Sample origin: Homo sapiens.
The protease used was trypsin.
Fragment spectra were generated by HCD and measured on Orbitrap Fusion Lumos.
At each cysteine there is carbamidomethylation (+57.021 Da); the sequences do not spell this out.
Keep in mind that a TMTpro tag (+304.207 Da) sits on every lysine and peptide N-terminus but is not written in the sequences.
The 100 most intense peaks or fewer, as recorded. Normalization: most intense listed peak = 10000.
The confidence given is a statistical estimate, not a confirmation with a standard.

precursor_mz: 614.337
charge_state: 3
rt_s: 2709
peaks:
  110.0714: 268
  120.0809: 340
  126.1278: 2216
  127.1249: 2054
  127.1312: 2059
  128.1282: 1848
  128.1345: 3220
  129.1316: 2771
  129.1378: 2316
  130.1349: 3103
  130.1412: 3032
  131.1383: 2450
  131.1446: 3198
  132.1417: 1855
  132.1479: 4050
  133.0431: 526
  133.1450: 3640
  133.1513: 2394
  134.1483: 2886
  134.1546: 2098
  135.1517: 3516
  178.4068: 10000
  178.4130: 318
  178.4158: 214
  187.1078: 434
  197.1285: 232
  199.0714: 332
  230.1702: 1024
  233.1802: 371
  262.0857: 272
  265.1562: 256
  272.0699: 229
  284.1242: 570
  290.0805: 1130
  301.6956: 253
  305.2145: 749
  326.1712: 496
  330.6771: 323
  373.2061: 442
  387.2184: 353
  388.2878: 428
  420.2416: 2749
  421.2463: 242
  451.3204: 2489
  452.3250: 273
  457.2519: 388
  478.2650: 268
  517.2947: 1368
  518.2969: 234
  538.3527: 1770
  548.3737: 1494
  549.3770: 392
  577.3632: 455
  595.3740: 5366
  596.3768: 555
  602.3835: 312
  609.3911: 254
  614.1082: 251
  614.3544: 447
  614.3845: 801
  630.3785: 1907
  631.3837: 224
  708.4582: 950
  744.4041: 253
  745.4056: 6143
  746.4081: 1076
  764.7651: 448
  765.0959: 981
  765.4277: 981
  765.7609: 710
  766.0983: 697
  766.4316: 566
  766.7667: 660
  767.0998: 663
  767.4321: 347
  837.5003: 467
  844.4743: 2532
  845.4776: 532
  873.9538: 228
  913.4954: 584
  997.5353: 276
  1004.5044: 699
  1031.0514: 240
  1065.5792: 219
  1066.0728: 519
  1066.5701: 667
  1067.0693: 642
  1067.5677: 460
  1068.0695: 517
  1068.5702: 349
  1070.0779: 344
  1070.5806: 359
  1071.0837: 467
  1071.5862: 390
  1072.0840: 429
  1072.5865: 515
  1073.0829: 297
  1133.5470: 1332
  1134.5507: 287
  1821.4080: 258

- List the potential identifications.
  DPIDVCEIGSK (prob. 99%)

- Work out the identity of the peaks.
  reporter = 126.1278, reporter = 127.1249, reporter = 127.1312, reporter = 128.1282, reporter = 128.1345, reporter = 129.1316, reporter = 129.1378, reporter = 130.1349, reporter = 130.1412, reporter = 131.1383, reporter = 131.1446, reporter = 132.1417, reporter = 132.1479, imm(C(cam)) = 133.0431, reporter = 133.1450, reporter = 133.1513, reporter = 134.1483, reporter = 134.1546, reporter = 135.1517, CE-CO internal = 262.0857, CE-H2O internal = 272.0699, CE internal = 290.0805, whole tag = 305.2145, PID internal = 326.1712, b1+ = 420.2416, b1+ M+1 = 421.2463, y1+ = 451.3204, y1+ M+1 = 452.3250, b2+ = 517.2947, b2+ M+1 = 518.2969, y2+ = 538.3527, y3-H2O+ = 577.3632, y3+ = 595.3740, y3+ M+1 = 596.3768, a3+ = 602.3835, b3+ = 630.3785, b3+ M+1 = 631.3837, y4+ = 708.4582, b4+ = 745.4056, b4+ M+1 = 746.4081, y5+ = 837.5003, b5+ = 844.4743, b5+ M+1 = 845.4776, y6+ = 997.5353, b6+ = 1004.5044, b7+ = 1133.5470, b7+ M+1 = 1134.5507